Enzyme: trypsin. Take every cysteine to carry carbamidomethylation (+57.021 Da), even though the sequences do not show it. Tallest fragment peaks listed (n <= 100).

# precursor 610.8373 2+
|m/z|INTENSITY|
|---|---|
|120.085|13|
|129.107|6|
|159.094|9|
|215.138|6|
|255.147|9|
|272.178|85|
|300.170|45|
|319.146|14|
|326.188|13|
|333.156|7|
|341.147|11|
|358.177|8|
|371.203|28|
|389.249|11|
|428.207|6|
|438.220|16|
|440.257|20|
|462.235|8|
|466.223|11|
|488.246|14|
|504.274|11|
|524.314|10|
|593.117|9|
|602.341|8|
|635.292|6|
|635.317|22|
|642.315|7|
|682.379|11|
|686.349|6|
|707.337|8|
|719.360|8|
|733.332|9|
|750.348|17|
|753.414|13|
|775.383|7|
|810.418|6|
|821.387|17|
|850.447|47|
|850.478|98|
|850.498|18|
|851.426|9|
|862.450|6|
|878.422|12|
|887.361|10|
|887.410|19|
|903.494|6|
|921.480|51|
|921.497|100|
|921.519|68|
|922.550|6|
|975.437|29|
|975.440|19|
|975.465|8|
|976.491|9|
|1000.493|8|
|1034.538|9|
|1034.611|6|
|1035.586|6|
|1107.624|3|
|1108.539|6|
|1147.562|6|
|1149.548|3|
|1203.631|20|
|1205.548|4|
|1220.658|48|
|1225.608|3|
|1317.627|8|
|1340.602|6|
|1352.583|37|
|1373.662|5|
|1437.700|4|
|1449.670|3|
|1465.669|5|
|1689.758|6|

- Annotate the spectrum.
  y4 = 524.314, y6 +GT = 682.379, y7 +A = 753.414, y8 +P = 850.478, y9 +A = 921.497, b2 +WI = 300.170, b3 +A = 371.203, y9-H2O = 903.494, a2 = 272.178, imm W = 159.094

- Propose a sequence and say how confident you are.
    WIAPAGTYTIK [99%]

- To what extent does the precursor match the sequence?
  By calculation the m/z is 610.8373, which means an error of -0.1 ppm.